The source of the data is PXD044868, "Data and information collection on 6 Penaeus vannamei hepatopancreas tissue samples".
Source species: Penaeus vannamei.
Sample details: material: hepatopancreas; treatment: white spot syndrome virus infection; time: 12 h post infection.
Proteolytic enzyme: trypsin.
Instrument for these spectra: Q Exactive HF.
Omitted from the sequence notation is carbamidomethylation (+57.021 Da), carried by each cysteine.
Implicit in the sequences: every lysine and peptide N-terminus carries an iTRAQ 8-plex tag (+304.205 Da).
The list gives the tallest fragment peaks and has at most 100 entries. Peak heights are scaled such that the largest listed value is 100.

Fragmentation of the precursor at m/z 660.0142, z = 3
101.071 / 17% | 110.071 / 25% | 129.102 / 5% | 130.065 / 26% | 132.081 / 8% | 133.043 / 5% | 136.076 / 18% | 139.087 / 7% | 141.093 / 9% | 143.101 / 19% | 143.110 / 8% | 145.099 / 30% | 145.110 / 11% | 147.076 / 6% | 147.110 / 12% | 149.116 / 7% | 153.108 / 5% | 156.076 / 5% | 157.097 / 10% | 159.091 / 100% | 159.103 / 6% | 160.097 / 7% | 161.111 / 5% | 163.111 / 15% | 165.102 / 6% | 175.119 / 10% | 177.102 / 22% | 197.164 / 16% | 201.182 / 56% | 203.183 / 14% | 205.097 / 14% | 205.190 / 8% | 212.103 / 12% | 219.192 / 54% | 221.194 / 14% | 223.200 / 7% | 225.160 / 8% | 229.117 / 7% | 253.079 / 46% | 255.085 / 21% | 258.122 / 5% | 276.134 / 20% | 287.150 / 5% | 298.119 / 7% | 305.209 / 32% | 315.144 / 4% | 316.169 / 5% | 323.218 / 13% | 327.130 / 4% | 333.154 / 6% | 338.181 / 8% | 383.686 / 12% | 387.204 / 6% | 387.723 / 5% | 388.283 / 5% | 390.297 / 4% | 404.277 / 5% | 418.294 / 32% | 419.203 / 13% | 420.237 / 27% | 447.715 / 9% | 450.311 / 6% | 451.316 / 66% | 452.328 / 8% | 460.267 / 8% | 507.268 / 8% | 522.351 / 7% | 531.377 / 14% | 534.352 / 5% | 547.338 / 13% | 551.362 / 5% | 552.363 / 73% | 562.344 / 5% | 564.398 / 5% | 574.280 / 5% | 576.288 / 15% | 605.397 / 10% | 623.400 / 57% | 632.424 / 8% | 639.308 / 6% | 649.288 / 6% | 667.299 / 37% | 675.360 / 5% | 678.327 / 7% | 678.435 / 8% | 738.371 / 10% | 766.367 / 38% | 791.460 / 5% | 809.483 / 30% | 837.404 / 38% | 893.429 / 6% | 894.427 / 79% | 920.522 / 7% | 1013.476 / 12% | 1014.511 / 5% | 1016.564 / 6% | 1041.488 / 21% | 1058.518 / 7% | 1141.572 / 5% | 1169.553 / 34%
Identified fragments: 159.09 immonium W, 894.43 b6+, 552.36 y2+, 451.32 y1+, 623.40 y3+, 766.37 b4+, 837.40 b5+, 667.30 b3+, 1169.55 b8+, 305.21 cleaved tag, 809.48 y4+, 420.24 b1+, 177.10 int(GF-CO), 1041.49 b7+, 276.13 int(FQ), 101.07 immonium Q, 205.10 int(GF), 738.37 a4+, 507.27 b2+, 460.27 y5-H2O++, 333.15 int(GFQ), 639.31 a3+, 649.29 b3-H2O+, 133.04 immonium C(cam), 287.15 int(QW-CO), 534.35 y2-H2O+, 258.12 int(WA), 315.14 int(QW)
Likeliest peptide: DSCVAGFQWATK
P(correct): 99%
Mods: only the fixed ones; Error: -1.6 ppm; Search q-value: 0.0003; Order not shown by the fragments: none